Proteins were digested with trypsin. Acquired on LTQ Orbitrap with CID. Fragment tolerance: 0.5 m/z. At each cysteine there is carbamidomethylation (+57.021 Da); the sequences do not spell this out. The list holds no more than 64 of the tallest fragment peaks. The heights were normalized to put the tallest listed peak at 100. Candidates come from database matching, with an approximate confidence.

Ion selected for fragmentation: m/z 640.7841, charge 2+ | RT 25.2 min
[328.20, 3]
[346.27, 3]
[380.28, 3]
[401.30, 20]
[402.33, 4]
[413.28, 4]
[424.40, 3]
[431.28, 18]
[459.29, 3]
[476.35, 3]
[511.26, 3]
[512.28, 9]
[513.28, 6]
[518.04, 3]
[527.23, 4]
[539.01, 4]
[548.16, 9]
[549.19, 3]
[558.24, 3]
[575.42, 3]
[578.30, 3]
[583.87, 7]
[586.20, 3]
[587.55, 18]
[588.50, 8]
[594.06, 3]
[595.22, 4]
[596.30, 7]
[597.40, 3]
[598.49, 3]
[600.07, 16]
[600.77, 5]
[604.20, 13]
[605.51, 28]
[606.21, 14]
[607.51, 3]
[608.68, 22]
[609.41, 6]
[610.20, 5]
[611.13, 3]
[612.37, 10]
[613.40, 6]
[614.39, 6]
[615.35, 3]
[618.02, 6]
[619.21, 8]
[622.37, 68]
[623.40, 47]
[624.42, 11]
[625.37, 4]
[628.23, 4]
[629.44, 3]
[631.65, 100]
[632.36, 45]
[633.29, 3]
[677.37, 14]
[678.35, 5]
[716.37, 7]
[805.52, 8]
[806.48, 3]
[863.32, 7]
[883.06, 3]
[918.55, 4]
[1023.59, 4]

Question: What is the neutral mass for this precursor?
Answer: Evaluating 2 × (m/z − 1.00728) gives 1279.554 Da.

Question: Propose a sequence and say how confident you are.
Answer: QSM[Oxidation]LQEM[Oxidation]PER
Match probability: 0.99

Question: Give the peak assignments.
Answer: 401.30 y3 +PER | 548.16 y4 +M[Oxidation] | 677.37 y5 +E | 805.52 y6 +Q | 918.55 y7 +L | 476.35 b4 | 604.20 b5 +Q | 346.27 b3-NH3 | 459.29 b4-NH3 | 716.37 b6-NH3 | 863.32 b7-NH3 | 631.65 precursor-H2O 2+ | 402.33 y3 iso1 | 549.19 y4 iso1 | 678.35 y5 iso1 | 806.48 y6 iso1